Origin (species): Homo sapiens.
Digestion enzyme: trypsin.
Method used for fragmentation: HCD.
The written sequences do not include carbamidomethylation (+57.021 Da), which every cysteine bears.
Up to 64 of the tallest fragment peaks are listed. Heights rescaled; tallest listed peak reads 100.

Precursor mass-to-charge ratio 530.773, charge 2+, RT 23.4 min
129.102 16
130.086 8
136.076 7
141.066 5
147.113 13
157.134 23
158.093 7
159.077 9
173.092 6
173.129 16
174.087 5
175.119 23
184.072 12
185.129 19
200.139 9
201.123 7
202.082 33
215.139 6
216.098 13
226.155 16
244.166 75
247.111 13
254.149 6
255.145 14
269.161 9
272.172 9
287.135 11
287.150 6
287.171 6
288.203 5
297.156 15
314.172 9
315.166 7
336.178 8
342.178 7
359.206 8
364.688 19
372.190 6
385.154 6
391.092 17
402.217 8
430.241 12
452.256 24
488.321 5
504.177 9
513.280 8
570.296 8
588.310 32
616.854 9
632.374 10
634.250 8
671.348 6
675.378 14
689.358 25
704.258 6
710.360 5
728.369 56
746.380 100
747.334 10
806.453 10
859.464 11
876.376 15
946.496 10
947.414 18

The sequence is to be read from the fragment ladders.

A precursor at m/z 530.773 with charge 2+ means a neutral mass of 1059.531 Da.

Here is the y series, read from the C-terminus and starting from water plus a proton (19.018):
y1 175.119: +156.101 = R
y2 272.172: +97.053 = P
y3 359.206: +87.034 = S
y4 430.241: +71.035 = A
y6 588.310: +158.069 = possibly A + S, or G + T (order not shown)
y7 689.358: +101.048 = T
y8 746.380: +57.022 = G
y9 859.464: +113.084 = L/I
y10 946.496: +87.032 = S
Last y ion to MH+: 114.04 = possibly N, or G + G

Stepping through the b ions from the N-terminus, beginning from a proton (1.007):
b2 202.082: +201.075 = possibly N + S (order not shown)
b3 315.166: +113.084 = L/I
b4 372.190: +57.024 = G

Partial sequence: (114.04 Da)SLGT(158.069 Da)ASPR. L = Leu or Ile.

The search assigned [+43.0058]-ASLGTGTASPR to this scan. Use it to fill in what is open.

[+43.0058]-A weighs 114.043, for the gap of 114.04.
GT weighs 158.069, for the gap of 158.069.
Calculated mass 1059.531 Da; observed 1059.531 Da.

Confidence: 99%
Interpreted peaks: 175.119 -> y(1), 272.172 -> y(2), 359.206 -> y(3), 430.241 -> y(4), 588.310 -> y(6), 689.358 -> y(7), 746.380 -> y(8), 859.464 -> y(9), 946.496 -> y(10), 202.082 -> b(2), 315.166 -> b(3), 372.190 -> b(4), 158.093 -> y(1)-NH3, 255.145 -> y(2)-NH3, 342.178 -> y(3)-NH3, 513.280 -> y(5)-H2O, 570.296 -> y(6)-H2O, 671.348 -> y(7)-H2O, 336.178 -> y(7)-H2O^2, 728.369 -> y(8)-H2O, 364.688 -> y(8)-H2O^2, 184.072 -> b(2)-H2O, 297.156 -> b(3)-H2O, 174.087 -> a(2), 287.171 -> a(3), 141.066 -> int. GT-H2O, 159.077 -> int. GT, 173.092 -> int. TA, 173.129 -> int. SL-CO, 201.123 -> int. SL, 216.098 -> int. GTG